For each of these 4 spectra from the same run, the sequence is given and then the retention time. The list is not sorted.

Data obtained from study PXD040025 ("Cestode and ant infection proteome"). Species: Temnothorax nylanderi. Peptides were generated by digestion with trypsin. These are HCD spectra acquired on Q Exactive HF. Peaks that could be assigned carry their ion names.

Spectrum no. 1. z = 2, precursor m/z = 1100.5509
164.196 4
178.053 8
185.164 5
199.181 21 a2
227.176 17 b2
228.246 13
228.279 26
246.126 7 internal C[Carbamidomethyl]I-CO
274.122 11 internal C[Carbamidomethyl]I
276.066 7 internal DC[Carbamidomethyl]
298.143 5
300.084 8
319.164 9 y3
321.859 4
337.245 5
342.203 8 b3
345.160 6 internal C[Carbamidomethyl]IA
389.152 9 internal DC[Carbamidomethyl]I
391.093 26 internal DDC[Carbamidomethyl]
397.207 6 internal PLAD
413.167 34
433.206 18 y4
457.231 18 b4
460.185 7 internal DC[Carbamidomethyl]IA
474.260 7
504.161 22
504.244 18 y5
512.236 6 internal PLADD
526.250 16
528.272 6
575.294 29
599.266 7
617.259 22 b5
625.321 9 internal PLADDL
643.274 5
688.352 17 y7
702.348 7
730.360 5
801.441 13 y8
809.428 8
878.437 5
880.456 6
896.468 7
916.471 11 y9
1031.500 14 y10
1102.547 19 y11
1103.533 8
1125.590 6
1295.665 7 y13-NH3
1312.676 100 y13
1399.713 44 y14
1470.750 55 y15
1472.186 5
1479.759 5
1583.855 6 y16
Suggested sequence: LIDDC[Carbamidomethyl]IASPLADDLLAANGN[Deamidated]K
P(correct): 0.85
Close rivals: LIDDC[Carbamidomethyl]IASPLADDLLAAN[Deamidated]GNK (confidence 0.15)
The site of the modification is ambiguous.
Recorded at 106.1 min

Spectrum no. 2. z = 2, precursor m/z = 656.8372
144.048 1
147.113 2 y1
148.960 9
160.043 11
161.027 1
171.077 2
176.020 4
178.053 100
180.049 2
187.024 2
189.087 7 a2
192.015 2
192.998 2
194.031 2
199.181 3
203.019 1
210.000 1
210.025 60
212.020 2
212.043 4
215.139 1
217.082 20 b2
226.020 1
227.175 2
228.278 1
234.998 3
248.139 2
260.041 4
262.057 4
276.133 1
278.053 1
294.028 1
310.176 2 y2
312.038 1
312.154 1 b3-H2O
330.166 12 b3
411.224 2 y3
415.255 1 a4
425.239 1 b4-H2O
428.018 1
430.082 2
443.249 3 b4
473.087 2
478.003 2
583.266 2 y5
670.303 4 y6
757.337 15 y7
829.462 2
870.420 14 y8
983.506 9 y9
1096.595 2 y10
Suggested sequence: SEILLSSGDTYK
P(correct): 0.99
Close rivals: none in contention
Recorded at 61.1 min

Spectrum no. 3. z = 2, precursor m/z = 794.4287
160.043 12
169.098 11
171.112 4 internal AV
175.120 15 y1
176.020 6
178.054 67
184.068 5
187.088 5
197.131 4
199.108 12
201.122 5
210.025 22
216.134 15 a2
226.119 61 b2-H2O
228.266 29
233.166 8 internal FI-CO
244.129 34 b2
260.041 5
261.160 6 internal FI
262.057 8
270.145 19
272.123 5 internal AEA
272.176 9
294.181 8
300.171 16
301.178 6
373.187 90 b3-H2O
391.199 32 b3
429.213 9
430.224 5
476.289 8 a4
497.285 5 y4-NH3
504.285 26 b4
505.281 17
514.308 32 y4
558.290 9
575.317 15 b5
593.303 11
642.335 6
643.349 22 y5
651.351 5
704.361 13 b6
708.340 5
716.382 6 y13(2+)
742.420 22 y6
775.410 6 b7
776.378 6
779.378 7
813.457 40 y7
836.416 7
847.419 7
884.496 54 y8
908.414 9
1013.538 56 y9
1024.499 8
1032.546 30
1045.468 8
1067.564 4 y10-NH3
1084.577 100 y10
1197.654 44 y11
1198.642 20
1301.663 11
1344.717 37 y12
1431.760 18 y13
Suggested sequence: [Carbamidomethyl]-VSFIAEAAVEPNKR
P(correct): 0.85
Close rivals: none in contention
Recorded at 66.4 min

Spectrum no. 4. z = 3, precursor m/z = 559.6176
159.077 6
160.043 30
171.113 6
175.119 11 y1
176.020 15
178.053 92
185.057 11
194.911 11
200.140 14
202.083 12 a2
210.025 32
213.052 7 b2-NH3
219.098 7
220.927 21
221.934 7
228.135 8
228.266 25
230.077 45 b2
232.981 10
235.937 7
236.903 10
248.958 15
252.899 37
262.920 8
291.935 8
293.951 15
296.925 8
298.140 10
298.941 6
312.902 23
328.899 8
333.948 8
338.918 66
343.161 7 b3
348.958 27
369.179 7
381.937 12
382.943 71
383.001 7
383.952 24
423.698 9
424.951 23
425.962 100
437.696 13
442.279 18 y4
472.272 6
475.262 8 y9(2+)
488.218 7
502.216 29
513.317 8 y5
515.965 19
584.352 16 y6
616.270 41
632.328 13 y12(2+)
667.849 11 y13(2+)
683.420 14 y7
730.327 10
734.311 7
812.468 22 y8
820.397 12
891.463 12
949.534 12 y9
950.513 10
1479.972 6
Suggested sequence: DNLAGEQHEVAAPIGR
P(correct): 0.99
Close rivals: none in contention
Recorded at 50.7 min